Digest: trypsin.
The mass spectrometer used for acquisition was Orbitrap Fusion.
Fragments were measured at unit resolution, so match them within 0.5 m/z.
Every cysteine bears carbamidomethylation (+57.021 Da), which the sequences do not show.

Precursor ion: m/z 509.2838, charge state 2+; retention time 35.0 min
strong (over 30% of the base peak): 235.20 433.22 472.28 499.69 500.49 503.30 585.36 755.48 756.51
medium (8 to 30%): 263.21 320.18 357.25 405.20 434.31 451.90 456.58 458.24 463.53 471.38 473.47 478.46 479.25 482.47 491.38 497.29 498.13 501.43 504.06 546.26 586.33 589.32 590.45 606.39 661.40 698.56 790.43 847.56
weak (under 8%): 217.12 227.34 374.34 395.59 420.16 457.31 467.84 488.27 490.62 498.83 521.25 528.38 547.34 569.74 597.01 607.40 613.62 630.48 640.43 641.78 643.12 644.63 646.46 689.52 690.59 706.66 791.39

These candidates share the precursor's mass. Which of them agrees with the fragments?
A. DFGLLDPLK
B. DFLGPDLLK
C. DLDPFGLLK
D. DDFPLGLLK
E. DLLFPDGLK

Select A (DFGLLDPLK). Count the b and y ions that match: 11 for A, 6 for B, 2 for C, 2 for D and 4 for E.

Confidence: high
Fragment annotation: 235.20 (a2); 263.21 (b2); 320.18 (b3); 357.25 (y3); 405.20 (a4); 433.22 (b4); 434.31 (b4 isotope); 451.90 (y8++); 472.28 (y4); 473.47 (y4 isotope); 500.49 (parent-H2O++); 528.38 (b5-H2O); 546.26 (b5); 547.34 (b5 isotope); 585.36 (y5); 586.33 (y5 isotope); 661.40 (b6); 698.56 (y6); 755.48 (y7); 756.51 (y7 isotope)